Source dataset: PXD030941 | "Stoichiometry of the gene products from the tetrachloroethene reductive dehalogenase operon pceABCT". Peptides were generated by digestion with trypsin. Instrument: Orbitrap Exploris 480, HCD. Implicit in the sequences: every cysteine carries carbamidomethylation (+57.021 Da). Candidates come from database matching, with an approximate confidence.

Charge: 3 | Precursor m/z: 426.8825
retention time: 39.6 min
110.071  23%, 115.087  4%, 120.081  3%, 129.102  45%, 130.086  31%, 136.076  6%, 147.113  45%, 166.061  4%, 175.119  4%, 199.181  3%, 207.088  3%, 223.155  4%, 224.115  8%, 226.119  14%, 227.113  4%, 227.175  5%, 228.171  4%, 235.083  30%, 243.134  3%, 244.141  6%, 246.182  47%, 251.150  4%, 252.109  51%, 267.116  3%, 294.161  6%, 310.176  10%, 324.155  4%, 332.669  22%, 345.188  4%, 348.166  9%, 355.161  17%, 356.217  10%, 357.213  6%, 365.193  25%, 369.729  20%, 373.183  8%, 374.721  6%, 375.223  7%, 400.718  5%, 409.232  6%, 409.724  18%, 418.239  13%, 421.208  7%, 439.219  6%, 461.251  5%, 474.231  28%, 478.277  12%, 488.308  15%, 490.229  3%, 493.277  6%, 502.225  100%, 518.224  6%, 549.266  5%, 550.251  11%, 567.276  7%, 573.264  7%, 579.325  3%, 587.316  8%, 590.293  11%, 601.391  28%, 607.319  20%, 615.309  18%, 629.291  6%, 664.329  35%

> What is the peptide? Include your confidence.
- SREEIPQEYK [confident]

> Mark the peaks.
m/z 129.102: y1-H2O+
m/z 130.086: y1-NH3+
m/z 136.076: Y immonium
m/z 147.113: y1+
m/z 227.113: b2-NH3+
m/z 244.141: b2+
m/z 310.176: y2+
m/z 324.155: y5-NH3++
m/z 332.669: y5++
m/z 345.188: a3+
m/z 355.161: internal PQE
m/z 373.183: b3+
m/z 421.208: precursor-NH3+++
m/z 439.219: y3+
m/z 474.231: a4+
m/z 502.225: b4+
m/z 518.224: internal PQEY
m/z 549.266: y4-H2O+
m/z 550.251: y4-NH3+
m/z 567.276: y4+
m/z 587.316: a5+
m/z 615.309: b5+
m/z 664.329: y5+
Likely co-fragmented peptide: NHILEVK, charge 2, m/z 426.75; its peaks: y2+ 246.182, b2+ 252.109, b3+ 365.193, y3+ 375.223, b4+ 478.277, y4+ 488.308, y5+ 601.391, b5+ 607.319